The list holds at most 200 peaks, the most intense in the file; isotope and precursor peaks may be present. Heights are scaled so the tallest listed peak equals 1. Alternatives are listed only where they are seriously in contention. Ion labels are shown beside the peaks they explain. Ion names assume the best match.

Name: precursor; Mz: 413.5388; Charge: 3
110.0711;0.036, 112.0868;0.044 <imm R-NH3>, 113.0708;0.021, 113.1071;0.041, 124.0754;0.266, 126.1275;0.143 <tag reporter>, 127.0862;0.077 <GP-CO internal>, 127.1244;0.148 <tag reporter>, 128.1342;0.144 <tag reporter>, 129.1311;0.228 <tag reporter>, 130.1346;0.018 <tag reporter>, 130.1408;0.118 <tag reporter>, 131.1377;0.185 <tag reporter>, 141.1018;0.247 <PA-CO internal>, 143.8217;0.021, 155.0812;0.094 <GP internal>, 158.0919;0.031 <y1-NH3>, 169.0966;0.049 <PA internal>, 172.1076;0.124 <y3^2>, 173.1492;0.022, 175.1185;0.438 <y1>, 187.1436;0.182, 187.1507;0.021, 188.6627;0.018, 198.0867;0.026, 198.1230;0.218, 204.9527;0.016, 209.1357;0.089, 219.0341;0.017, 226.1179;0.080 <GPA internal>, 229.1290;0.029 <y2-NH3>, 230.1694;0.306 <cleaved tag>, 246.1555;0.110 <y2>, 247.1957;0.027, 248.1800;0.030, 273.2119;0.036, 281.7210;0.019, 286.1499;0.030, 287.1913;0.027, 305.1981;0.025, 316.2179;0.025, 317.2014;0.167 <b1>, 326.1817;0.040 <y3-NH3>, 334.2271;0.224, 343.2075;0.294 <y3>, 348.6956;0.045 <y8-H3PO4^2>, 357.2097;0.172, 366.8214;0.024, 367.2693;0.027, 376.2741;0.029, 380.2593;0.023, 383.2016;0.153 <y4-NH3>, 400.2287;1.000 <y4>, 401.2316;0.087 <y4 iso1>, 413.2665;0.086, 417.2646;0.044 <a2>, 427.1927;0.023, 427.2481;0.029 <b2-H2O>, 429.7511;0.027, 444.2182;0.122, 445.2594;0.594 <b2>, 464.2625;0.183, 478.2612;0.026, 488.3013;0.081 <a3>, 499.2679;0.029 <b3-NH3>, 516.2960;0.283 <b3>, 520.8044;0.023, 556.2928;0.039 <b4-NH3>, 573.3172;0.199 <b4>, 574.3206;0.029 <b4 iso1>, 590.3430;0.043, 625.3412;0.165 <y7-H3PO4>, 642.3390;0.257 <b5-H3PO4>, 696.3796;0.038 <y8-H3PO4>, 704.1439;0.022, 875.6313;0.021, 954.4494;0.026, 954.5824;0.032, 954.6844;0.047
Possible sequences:
  (tmt)-SQAGS(ph)VGPAR (very likely)
Modifications: a TMT 6/10/11-plex tag on the N-terminus and phosphorylation on S5; Formula: C45[13C]4H85N15[15N]O19P; Calculated mass: 1237.6019 Da; Error: -5.9 ppm; Protein match: Uncharacterized protein (CHLRE_15g637050v5, A8JEB9); Taxon: Chlamydomonas reinhardtii; Precursor neutral mass: 1237.595 Da; Order taken from the database: S5-V6

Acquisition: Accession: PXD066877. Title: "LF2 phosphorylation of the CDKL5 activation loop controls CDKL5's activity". The sample originates from Chlamydomonas reinhardtii. The sample: method: TMT 6-plex, Q Exactive Plus. The peptides result from digestion with trypsin. The technique used to fragment the peptides was HCD.